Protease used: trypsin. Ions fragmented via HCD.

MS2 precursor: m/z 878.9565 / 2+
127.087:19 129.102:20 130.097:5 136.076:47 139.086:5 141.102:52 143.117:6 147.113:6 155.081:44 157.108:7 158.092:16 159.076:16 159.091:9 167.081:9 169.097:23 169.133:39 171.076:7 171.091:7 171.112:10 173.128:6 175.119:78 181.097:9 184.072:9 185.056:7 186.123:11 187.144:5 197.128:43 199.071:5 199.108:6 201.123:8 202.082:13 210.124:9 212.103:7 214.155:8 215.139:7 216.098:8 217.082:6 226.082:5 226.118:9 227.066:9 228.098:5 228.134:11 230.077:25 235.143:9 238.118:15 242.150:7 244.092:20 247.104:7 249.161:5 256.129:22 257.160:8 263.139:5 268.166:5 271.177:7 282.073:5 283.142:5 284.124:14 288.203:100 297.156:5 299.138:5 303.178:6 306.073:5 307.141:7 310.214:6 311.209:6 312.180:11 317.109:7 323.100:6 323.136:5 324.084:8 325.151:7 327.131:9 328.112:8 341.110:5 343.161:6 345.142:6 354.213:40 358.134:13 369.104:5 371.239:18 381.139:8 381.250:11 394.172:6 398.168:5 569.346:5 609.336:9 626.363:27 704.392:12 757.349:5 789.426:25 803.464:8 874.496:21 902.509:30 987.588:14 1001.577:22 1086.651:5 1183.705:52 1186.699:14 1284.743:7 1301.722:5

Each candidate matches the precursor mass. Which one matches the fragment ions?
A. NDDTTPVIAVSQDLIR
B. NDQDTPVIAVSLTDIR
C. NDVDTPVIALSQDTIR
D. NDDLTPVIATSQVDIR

The peptide is NDQDTPVIAVSLTDIR (B).

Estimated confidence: 99%
Annotation: 157.108 is y1-18 | 158.092 is y1-17 | 175.119 is y1 | 202.082 is a2 | 230.077 is b2 | 271.177 is y2-17 | 288.203 is y2 | 310.214 is internal PVI | 327.131 is internal QDT-18 | 341.110 is b3-17 | 345.142 is internal QDT | 358.134 is b3 | 381.250 is internal PVIA | 704.392 is y6 | 803.464 is y7 | 874.496 is y8 | 987.588 is y9 | 1086.651 is y10 | 1183.705 is y11 | 1284.743 is y12